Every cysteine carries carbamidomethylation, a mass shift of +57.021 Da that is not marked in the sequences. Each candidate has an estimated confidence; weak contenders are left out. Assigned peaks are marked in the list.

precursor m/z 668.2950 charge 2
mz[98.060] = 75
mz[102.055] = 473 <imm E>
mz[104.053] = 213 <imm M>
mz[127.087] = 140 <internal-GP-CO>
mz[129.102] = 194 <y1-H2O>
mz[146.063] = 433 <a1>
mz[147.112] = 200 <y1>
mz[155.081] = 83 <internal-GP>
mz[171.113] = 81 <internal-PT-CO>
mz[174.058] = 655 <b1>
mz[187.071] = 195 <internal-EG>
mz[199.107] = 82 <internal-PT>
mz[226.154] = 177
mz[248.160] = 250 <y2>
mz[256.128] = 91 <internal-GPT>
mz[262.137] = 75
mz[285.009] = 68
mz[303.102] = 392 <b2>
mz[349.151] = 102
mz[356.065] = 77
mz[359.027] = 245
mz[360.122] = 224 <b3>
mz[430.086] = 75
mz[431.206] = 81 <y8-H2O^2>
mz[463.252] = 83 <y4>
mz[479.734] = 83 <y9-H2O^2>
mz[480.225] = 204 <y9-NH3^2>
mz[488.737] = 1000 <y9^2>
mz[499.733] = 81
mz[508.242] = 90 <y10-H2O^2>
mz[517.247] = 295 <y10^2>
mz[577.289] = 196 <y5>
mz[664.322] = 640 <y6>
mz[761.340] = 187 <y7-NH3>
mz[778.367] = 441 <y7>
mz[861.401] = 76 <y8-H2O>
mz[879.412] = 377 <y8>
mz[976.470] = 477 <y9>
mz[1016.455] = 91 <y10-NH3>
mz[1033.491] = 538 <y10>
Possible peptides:
#1 (ac)-MEGPTNSNNTTK | 99%
Chemical formula: C52H86N16O23S
Intensity explained: 90%
Backbone bonds with an ion: 10 of 11
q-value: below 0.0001
From protein: acylaminoacyl-peptidase (NEZAVI_LOCUS8065, A0A9P0MMM0)
Species: Nezara viridula
Residues whose order the peaks leave open: N9-T10

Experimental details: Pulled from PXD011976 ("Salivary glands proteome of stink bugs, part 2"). Species: Nezara viridula. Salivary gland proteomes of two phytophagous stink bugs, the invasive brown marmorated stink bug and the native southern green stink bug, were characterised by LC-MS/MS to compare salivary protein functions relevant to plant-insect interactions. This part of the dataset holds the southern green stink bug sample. The sample: material: salivary glands; sex and stage: mature female; extract: soluble protein extract, trypsin digest. For digestion, trypsin was used. The experiment used Q Exactive Plus as its mass spectrometer.